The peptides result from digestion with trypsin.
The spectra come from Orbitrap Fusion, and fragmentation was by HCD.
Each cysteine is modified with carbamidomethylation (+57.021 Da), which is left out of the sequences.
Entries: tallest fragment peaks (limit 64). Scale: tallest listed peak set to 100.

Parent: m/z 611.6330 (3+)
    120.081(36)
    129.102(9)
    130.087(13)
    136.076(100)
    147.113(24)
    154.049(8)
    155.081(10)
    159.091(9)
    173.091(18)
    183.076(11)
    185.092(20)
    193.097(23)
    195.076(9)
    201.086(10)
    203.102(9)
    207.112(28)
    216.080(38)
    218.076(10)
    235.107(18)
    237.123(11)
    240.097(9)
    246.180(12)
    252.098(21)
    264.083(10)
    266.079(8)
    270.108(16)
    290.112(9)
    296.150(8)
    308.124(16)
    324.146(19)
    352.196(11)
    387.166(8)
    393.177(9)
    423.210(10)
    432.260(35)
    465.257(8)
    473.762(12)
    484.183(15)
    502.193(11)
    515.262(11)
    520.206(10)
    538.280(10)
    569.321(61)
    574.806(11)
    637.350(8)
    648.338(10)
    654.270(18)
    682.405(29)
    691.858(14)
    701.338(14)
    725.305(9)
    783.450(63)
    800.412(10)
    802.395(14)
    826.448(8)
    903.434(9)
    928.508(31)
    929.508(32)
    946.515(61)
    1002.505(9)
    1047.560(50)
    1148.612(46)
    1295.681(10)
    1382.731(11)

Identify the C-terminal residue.
Lysine, i.e. K.

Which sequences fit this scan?
TSGYTFTEYTIHWVK
Est. probability: 99%

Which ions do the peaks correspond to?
[(120.081, "immonium F"), (129.102, "y1-18"), (130.087, "y1-17"), (136.076, "immonium Y"), (147.113, "y1"), (159.091, "immonium W"), (246.180, "y2"), (290.112, "int SGY-18"), (296.150, "int HW-28"), (308.124, "int SGY"), (324.146, "int HW"), (352.196, "int TIH"), (432.260, "y3"), (473.762, "y7^2"), (515.262, "int YTIH"), (538.280, "y8^2"), (569.321, "y4"), (682.405, "y5"), (783.450, "y6"), (928.508, "y7-18"), (929.508, "y7-18 13C"), (946.515, "y7")]

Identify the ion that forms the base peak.
m/z 136.076, ion immonium Y, the immonium ion of tyrosine.